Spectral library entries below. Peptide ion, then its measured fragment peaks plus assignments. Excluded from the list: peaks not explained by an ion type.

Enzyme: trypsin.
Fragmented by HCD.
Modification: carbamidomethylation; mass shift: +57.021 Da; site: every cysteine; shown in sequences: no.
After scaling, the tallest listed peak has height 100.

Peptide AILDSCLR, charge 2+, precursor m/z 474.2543
[
157.134[100] "a2+"
175.119[9] "y1+"
185.129[30] "b2+"
199.181[14] "int IL-CO"
201.124[6] "int LD-CO"
227.177[4] "int IL"
229.119[4] "int LD"
431.207[2] "y3-NH3+"
448.234[2] "y3+"
535.267[35] "y4+"
632.284[3] "y5-H2O+"
650.294[49] "y5+"
745.372[2] "y6-H2O+"
763.379[91] "y6+"
]
Estimated confidence: 99%

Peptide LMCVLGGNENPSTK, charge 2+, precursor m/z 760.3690
[
217.137[30] "a2+"
232.112[47] "int CV-CO"
245.132[19] "b2+"
248.163[6] "y2+"
260.108[29] "int CV"
292.078[9] "int MC"
335.192[5] "y3+"
373.192[13] "int CVL"
391.148[12] "int MCV"
405.162[47] "b3+"
414.235[12] "y4-H2O+"
432.245[52] "y4+"
504.236[13] "b4+"
546.288[14] "y5+"
675.322[5] "y6+"
846.400[24] "y8+"
885.405[7] "y9-H2O+"
886.396[9] "y9-NH3+"
903.419[100] "y9+"
1016.501[79] "y10+"
1115.567[28] "y11+"
1275.603[18] "y12+"
]
Estimated confidence: 99%

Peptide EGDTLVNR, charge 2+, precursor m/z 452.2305
[
102.055[15] "a1+"
159.077[5] "a2+"
169.061[16] "b2-H2O+"
175.119[18] "y1+"
187.072[2] "b2+"
187.144[8] "int TL-CO"
189.087[9] "int DT-CO"
199.072[3] "int DT-H2O"
215.140[3] "int TL"
217.082[7] "int DT"
272.135[13] "y2-NH3+"
284.088[13] "b3-H2O+"
289.162[43] "y2+"
302.099[2] "b3+"
350.193[3] "y6-H2O++"
371.204[7] "y3-NH3+"
385.136[37] "b4-H2O+"
388.231[100] "y3+"
484.288[3] "y4-NH3+"
498.221[2] "b5-H2O+"
501.315[44] "y4+"
584.355[2] "y5-H2O+"
602.365[28] "y5+"
699.383[2] "y6-H2O+"
717.390[13] "y6+"
756.399[2] "y7-H2O+"
774.411[11] "y7+"
]
Estimated confidence: 99%

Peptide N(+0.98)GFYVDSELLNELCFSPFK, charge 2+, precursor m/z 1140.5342
[
292.131[23] "a3+"
320.124[73] "b3+"
391.236[50] "y3+"
455.194[46] "a4+"
478.264[39] "y4+"
483.193[59] "b4+"
582.254[21] "b5+"
785.366[44] "y6+"
898.450[44] "y7+"
1027.490[26] "y8+"
1254.615[59] "y10+"
1367.697[46] "y11+"
1583.782[40] "y13+"
1698.796[100] "y14+"
]
Estimated confidence: 95%

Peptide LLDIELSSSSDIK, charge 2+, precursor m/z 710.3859
[
147.114[33] "y1+"
199.181[91] "a2+"
201.123[50] "int LS"
215.140[16] "int IE-CO"
227.176[40] "b2+"
229.119[23] "int LD"
243.134[21] "int IE"
260.197[18] "y2+"
342.203[100] "b3+"
358.161[20] "int DIE"
462.254[7] "y4+"
471.245[19] "int LDIE"
549.290[18] "y5+"
584.330[8] "b5+"
636.324[29] "y6+"
723.357[56] "y7+"
836.438[73] "y8+"
947.472[12] "y9-H2O+"
965.481[74] "y9+"
1078.573[34] "y10+"
1193.588[77] "y11+"
]
Estimated confidence: 99%